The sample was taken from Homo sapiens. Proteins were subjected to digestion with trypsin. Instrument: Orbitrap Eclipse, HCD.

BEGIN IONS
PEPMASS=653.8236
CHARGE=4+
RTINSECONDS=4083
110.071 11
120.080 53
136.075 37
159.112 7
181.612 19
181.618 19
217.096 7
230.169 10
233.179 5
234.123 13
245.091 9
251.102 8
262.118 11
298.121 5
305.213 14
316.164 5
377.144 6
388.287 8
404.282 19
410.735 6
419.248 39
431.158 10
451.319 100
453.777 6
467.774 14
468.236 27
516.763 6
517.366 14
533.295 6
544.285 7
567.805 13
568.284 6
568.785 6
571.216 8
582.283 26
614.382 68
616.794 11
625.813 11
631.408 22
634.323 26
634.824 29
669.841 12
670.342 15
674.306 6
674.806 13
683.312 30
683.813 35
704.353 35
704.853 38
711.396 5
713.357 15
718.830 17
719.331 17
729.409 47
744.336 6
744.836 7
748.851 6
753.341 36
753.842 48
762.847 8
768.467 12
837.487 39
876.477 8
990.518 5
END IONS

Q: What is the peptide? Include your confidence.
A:
1. [TMTpro]-VLNHS[Phospho]PMSDASVNFDYK[TMTpro] (prob. 99%)

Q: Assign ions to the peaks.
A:
y1: 451.319
y2: 614.382
y3: 729.409
y4: 876.477
y5: 990.518
b1: 404.282
b2: 517.366
b3: 631.408
b4: 768.467
b5²⁺: 468.236
b6²⁺: 516.763
b7²⁺: 582.283
b9²⁺: 683.312
b10²⁺: 718.830
y3-H2O: 711.396
b5-H3PO4: 837.487
b5-H3PO4²⁺: 419.248
b6-H3PO4²⁺: 467.774
b7-H3PO4²⁺: 533.295
b8-H2O²⁺: 616.794
b9-H3PO4²⁺: 634.323
b9-H2O²⁺: 674.306
b10-H3PO4²⁺: 669.841
b11-H3PO4²⁺: 713.357
b11-H2O²⁺: 753.341
internal NF-CO: 234.123
internal NF: 262.118
internal NFD: 377.144
internal PMSD: 431.158
Imm-H: 110.071
Imm-F: 120.080
Imm-Y: 136.075
tag ion: 305.213
b9-H3PO4²⁺ isotope: 634.824
b10-H3PO4²⁺ isotope: 670.342
b9²⁺ isotope: 683.813
b10²⁺ isotope: 719.331
b11-H2O²⁺ isotope: 753.842